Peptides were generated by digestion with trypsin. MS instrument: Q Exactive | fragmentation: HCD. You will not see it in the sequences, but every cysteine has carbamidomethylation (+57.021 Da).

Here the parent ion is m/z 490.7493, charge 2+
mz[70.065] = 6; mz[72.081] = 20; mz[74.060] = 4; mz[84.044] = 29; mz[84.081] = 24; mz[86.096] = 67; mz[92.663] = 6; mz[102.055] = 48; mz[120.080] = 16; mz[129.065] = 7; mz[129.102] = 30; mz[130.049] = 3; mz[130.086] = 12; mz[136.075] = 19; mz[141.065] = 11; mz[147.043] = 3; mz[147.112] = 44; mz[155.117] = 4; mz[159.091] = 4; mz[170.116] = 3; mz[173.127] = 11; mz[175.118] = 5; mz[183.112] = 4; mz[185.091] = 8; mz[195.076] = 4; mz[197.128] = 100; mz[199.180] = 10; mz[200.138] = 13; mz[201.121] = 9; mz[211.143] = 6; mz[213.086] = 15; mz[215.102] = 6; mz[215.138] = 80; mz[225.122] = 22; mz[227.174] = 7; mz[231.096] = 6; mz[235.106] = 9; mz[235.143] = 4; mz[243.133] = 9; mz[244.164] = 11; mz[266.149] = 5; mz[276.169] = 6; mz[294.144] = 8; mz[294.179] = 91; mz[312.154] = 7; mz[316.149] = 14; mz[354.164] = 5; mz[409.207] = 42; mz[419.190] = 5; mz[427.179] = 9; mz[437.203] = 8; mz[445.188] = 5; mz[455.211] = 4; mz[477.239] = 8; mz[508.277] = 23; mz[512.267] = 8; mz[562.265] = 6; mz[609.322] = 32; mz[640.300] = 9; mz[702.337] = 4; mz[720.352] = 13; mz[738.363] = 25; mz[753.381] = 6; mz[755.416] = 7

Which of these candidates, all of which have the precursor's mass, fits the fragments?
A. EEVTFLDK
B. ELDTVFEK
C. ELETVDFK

It's C: ELETVDFK.

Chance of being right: 0.99
What each peak is: 72.08 imm V | 74.06 imm T | 84.04 imm E-H2O | 84.08 imm K-NH3 | 86.10 imm L/I | 102.06 a1+ | 120.08 imm F | 129.10 y1-H2O+ | 130.09 y1-NH3+ | 147.11 y1+ | 173.13 int. TV-CO | 183.11 int. TV-H2O | 201.12 int. TV | 213.09 int. ET-H2O | 215.10 int. VD | 215.14 a2+ | 225.12 b2-H2O+ | 231.10 int. ET | 243.13 b2+ | 276.17 y2-H2O+ | 294.18 y2+ | 316.15 int. TVD | 354.16 b3-H2O+ | 409.21 y3+ | 445.19 int. ETVD | 455.21 b4-H2O+ | 508.28 y4+ | 609.32 y5+ | 720.35 y6-H2O+ | 738.36 y6+